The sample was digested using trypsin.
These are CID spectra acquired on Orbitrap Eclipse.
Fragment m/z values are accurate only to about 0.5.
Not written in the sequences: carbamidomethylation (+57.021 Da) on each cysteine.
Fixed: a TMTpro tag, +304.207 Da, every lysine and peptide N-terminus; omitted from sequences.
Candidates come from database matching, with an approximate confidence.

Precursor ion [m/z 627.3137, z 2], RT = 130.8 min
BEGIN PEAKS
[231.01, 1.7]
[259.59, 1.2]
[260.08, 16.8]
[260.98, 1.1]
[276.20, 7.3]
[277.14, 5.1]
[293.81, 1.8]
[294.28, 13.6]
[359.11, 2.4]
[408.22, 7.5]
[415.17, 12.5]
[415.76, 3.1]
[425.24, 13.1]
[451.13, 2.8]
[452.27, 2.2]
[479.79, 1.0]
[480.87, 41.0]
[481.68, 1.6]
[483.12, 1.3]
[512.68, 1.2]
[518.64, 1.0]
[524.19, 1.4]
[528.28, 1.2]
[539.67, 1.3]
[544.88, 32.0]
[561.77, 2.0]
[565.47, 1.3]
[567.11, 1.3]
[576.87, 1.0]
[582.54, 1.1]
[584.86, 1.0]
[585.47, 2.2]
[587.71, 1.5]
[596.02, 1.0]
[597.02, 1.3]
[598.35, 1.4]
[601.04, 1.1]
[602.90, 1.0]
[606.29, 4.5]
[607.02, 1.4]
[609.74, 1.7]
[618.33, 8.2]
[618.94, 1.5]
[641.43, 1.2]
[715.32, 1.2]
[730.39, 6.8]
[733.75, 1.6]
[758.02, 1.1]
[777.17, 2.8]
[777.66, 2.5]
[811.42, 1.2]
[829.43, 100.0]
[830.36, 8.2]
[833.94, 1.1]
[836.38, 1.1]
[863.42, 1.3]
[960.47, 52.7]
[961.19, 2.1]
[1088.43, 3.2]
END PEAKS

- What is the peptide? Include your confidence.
  FDYVMQF (99%)

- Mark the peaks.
  276.20 is y2-H2O, 294.28 is y2, 408.22 is y3-NH3, 425.24 is y3, 452.27 is b1, 618.33 is precursor-H2O²⁺, 730.39 is b3, 829.43 is b4, 830.36 is b4 iso1, 960.47 is b5, 1088.43 is b6

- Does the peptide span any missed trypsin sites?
  There are none.

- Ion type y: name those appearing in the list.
  y2 and y3.

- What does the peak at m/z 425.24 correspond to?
  Assignment for m/z 425.24: y3, i.e. the last 3 residues (MQF), charge 1+.

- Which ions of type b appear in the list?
  b1, b3, b4, b5 and b6.